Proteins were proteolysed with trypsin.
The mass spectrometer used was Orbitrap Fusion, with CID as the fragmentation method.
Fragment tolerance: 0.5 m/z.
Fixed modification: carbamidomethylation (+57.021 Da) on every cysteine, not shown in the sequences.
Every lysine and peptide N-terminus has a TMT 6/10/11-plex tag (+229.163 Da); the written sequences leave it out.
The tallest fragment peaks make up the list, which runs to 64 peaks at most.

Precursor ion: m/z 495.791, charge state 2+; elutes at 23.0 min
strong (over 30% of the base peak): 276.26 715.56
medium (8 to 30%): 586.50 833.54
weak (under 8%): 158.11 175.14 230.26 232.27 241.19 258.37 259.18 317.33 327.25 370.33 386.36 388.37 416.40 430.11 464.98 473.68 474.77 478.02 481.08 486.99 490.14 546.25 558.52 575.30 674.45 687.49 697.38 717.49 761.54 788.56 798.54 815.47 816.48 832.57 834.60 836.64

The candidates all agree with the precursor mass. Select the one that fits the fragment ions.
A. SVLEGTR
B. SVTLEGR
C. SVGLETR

Candidate C: SVGLETR. Matched b and y ions by option: 8 for A, 7 for B and 11 for C.

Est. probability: 99%
Peak identities:
158.11,y1-NH3
175.14,y1
259.18,y2-NH3
276.26,y2
317.33,b1
416.40,b2
486.99,prec-H2O++
575.30,y5
586.50,b4
674.45,y6
687.49,a5
715.56,b5
816.48,b6